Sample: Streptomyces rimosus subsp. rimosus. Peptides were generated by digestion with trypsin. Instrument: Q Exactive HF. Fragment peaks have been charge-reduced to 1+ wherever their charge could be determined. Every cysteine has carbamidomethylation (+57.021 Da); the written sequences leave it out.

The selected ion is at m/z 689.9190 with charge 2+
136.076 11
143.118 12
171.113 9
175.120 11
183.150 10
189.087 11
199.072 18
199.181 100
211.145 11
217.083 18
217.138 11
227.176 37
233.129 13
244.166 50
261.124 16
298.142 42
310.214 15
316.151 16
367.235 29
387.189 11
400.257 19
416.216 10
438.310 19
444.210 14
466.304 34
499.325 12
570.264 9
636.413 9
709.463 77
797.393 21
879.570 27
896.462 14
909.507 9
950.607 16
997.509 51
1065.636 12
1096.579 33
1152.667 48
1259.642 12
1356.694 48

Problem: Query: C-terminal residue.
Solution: The residue is lysine (K).

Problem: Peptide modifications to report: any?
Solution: No, nothing to report.

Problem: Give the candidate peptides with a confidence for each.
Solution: LLSDAGLPIVGVPK (secure, 99%)

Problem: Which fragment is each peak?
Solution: GL-28 internal 143.118, GL internal 171.113, LP-28 internal 183.150, a2 199.181, LP internal 211.145, b2 227.176, y2 244.166, LSD-18 internal 298.142, PIV internal 310.214, LSD internal 316.151, PIVG internal 367.235, LSDA internal 387.189, y4 400.257, PIVGV internal 466.304, y5 499.325, y7 709.463, y9 879.570, y10 950.607, y11 1065.636, y12 1152.667

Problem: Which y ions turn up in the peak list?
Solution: y2, y4, y5, y7, y9, y10, y11 and y12.

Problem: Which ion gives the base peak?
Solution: Peak at m/z 199.181, assigned a2: the first 2 residues (LL), charge 1+, minus CO.